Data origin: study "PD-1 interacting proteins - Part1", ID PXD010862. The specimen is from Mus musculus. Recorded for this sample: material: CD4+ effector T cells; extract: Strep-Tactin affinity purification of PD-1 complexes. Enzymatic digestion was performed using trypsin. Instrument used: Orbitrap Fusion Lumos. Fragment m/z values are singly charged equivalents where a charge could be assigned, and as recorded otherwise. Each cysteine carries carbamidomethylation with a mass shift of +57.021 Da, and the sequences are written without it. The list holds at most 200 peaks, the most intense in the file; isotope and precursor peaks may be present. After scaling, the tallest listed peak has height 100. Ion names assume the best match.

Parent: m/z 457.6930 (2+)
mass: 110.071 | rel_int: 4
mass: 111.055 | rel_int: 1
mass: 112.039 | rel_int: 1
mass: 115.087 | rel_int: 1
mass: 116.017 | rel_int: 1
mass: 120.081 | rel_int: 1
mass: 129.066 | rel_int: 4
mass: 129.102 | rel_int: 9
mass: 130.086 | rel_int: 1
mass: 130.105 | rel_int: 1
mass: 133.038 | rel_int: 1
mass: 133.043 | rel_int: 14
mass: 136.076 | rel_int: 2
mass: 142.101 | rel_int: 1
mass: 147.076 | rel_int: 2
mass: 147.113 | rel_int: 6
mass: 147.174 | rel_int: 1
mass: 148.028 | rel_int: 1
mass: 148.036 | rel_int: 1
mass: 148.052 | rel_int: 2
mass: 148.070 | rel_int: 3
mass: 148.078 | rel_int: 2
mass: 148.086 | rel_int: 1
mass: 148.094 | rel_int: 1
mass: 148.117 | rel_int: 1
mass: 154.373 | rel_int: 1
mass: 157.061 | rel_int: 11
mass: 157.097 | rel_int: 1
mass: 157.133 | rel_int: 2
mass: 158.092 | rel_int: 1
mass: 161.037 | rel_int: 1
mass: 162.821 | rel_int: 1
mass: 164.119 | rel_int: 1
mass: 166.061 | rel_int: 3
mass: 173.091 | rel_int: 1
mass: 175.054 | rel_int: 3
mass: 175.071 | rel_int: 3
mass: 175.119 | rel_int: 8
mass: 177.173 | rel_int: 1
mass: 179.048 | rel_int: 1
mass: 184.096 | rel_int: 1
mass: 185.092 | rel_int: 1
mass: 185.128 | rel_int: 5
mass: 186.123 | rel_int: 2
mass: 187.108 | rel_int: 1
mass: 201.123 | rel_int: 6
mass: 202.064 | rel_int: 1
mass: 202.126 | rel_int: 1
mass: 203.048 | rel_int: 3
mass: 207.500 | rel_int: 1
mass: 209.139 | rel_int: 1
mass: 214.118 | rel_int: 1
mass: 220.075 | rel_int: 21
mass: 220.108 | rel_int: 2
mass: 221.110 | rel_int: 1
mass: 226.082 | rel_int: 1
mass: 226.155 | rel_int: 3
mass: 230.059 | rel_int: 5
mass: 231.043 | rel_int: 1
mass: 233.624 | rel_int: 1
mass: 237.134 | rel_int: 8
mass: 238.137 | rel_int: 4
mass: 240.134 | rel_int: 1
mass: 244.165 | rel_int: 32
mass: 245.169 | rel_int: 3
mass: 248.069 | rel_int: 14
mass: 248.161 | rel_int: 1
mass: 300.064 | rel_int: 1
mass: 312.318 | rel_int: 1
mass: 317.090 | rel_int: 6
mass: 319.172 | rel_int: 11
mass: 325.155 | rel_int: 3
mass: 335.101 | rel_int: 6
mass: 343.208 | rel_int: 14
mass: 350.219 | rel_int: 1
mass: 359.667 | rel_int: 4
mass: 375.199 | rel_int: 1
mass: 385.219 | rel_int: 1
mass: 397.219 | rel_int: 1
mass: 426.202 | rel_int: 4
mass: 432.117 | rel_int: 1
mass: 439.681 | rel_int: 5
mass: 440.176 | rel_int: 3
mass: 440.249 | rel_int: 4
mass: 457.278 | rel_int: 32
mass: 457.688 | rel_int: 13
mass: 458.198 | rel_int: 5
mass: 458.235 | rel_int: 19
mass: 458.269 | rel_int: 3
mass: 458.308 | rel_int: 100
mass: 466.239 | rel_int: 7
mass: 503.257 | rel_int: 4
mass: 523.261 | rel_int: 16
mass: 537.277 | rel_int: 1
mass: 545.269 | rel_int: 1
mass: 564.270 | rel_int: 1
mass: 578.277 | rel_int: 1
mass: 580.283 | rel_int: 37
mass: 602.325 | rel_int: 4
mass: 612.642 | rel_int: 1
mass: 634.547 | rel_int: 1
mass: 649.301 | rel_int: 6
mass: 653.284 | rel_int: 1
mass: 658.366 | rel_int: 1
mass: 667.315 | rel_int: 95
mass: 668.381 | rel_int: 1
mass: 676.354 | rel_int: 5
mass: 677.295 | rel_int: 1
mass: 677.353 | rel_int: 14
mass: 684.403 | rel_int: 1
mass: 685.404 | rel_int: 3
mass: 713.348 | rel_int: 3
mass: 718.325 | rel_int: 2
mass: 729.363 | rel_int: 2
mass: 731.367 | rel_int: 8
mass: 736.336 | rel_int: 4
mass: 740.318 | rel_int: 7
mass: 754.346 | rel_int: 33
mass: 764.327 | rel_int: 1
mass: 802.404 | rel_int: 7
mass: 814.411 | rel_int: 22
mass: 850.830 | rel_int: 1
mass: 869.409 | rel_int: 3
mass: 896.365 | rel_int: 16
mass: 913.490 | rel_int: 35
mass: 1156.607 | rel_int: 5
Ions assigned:
Imm-F: 120.08
a1+: 133.04
int. SS-CO: 147.08
int. SS-H2O: 157.06
y1-NH3+: 158.09
int. SS: 175.07
y1+: 175.12
a2+: 220.08
b2-H2O+: 230.06
y4++: 233.62
b2+: 248.07
b3-H2O+: 317.09
y3+: 319.17
y7-H2O++: 325.16
b3+: 335.10
y4+: 466.24
y5+: 523.26
y6+: 580.28
y7-H2O+: 649.30
y7+: 667.32
y8-H2O+: 736.34
y8+: 754.35
Candidate peptides:
1. CSSGGFGSR (prob. 0.99)
Mods: only the fixed ones
Elemental formula: C35H55N13O14S
Monoisotopic mass: 913.3712 Da
Precursor mass error: +0.3 ppm
Explained intensity: 38%
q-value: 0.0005
Organism: Mus musculus